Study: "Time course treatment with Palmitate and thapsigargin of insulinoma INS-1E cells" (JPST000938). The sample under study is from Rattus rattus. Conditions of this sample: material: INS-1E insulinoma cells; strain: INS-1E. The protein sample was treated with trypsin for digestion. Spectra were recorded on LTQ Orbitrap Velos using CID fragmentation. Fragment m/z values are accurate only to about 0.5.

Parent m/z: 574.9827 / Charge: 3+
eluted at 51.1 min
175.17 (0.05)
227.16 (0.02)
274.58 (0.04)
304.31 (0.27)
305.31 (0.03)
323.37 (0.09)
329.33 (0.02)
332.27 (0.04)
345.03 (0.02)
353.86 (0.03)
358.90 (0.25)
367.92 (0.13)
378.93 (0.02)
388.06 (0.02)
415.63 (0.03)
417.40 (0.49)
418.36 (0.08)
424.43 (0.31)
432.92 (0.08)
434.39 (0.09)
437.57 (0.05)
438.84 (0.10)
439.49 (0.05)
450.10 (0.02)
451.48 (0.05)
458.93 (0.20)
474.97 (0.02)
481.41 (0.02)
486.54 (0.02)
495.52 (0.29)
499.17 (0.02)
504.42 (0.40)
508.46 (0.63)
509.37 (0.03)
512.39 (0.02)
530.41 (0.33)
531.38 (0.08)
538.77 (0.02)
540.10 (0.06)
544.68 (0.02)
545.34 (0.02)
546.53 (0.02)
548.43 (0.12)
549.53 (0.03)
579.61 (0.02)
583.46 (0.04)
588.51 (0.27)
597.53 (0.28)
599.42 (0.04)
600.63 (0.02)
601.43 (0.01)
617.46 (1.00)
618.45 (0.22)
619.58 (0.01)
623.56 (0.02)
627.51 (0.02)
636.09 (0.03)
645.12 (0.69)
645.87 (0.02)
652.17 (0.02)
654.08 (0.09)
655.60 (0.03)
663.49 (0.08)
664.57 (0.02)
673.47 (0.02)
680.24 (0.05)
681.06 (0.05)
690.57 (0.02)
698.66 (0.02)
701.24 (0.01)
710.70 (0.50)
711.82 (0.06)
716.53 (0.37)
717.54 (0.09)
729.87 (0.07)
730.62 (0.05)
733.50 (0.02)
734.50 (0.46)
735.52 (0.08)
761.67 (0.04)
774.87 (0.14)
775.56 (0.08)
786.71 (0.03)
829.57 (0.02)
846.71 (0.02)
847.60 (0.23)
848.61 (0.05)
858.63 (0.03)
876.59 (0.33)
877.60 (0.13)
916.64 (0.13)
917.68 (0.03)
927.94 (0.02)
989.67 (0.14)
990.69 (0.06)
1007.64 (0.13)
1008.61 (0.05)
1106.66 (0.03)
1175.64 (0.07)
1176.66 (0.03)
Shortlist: {"(itraq8)-EQTALC(cam)VSILER": "99%"}
Modified residues: an iTRAQ 8-plex tag on the N-terminus and carbamidomethylation on C6; Calculated mass: 1721.9289 Da; Error: -1.5 ppm; Matched intensity: 74%; Residues whose order the peaks leave open: Q2-T3
Interpreted peaks: {"175.17": "y1", "304.31": "y2", "358.90": "y6(2+)", "367.92": "b4(2+)", "417.40": "y3", "418.36": "y3 M+1", "424.43": "b5(2+)", "434.39": "b1", "438.84": "y7(2+)", "495.52": "y8(2+) or b6-H2O(2+)", "504.42": "b6(2+)", "530.41": "y4", "531.38": "y4 M+1", "588.51": "b8-H2O(2+)", "597.53": "b8(2+)", "599.42": "y5-H2O", "617.46": "y5", "618.45": "y5 M+1", "645.12": "b9-H2O(2+) or y11(2+)", "654.08": "b9(2+)", "663.49": "b3", "664.57": "b3 M+1", "710.70": "b10(2+)", "716.53": "y6", "717.54": "y6 M+1", "734.50": "b4", "735.52": "b4 M+1", "774.87": "b11(2+)", "829.57": "b5-H2O", "847.60": "b5", "848.61": "b5 M+1", "876.59": "y7", "877.60": "y7 M+1", "989.67": "y8", "990.69": "y8 M+1", "1007.64": "b6", "1008.61": "b6 M+1", "1106.66": "b7"}